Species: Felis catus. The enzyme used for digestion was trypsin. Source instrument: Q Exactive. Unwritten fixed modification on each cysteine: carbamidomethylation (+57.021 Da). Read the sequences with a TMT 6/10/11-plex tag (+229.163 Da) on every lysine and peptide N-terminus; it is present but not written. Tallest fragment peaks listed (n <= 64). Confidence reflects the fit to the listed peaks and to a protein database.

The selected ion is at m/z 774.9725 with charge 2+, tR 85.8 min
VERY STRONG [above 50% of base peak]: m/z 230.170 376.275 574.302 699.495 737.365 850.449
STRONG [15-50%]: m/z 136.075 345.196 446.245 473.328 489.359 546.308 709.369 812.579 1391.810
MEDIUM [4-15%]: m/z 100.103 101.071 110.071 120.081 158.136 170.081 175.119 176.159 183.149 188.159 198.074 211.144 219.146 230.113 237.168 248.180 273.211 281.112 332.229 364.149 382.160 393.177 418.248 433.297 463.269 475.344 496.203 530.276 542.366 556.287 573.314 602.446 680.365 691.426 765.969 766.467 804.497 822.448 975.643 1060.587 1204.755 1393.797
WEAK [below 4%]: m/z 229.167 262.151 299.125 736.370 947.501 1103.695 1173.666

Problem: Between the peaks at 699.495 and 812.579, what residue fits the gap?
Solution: With a residue mass of 113.084, leucine or isoleucine (L/I) matches the gap of 113.084.

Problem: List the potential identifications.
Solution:
#1 DTQYLPLLK: 99%

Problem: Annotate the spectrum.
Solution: 101.071 immonium Q, 136.075 immonium Y, 183.149 int(LP-CO), 211.144 int(LP), 230.113 int(TQ), 230.170 whole tag, 345.196 b1, 376.275 y1, 393.177 int(TQY), 418.248 a2, 446.245 b2, 489.359 y2, 546.308 a3, 556.287 b3-H2O, 574.302 b3, 602.446 y3, 699.495 y4, 709.369 a4, 737.365 b4, 765.969 parent-H2O^2+, 766.467 parent-H2O^2+ isotope, 812.579 y5, 850.449 b5, 947.501 b6, 975.643 y6, 1060.587 b7, 1103.695 y7, 1173.666 b8, 1204.755 y8

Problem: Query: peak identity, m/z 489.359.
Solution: Ion y2 is the peak at m/z 489.359: the last 2 residues (LK), charge 1+.

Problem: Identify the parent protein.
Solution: Fibrinogen A-alpha chain (O97640), residues 47 to 55 (other genes whose proteins hold it: 1).

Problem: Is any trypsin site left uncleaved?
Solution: No missed cleavages.